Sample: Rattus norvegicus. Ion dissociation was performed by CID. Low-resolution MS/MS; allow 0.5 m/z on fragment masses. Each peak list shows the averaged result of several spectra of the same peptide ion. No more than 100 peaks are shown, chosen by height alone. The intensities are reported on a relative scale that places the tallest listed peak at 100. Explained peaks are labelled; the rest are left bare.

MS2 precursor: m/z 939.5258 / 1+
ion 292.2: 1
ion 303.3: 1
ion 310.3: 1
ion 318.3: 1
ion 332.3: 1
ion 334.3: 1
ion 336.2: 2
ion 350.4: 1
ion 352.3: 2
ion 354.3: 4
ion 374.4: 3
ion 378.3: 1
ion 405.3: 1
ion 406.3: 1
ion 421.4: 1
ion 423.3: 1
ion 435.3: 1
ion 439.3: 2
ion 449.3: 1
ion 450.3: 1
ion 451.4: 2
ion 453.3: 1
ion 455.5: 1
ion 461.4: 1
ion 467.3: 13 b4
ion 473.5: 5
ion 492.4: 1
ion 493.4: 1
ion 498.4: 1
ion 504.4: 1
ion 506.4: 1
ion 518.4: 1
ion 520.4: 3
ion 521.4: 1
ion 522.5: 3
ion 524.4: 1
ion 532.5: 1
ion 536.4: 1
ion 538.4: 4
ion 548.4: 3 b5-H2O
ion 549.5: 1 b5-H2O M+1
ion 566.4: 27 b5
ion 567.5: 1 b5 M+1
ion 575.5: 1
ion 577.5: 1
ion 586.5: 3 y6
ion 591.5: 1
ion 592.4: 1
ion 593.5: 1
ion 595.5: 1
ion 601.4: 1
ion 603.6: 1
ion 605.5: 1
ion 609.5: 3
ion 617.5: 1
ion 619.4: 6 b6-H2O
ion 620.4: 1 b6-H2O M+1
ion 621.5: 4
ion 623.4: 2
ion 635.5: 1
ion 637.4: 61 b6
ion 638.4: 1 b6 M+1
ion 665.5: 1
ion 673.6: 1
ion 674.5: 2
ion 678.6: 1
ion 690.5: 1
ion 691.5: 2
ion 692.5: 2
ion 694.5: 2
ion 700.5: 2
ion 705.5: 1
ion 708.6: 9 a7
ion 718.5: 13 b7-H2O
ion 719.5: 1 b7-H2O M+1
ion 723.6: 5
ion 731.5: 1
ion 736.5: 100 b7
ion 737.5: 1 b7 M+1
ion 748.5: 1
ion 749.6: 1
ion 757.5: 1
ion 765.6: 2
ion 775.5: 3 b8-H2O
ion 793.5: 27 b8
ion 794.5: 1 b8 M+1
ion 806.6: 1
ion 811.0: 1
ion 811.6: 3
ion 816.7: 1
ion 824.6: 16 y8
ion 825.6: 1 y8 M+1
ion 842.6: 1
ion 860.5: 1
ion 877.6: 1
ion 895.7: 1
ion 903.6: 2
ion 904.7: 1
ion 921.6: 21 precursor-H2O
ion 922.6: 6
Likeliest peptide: DTHLVAVGK
Confidence: firm
PTMs: none
Molecular formula: C41H70N12O13
Protein's organism: Rattus norvegicus
Residues whose order the peaks leave open: T2-H3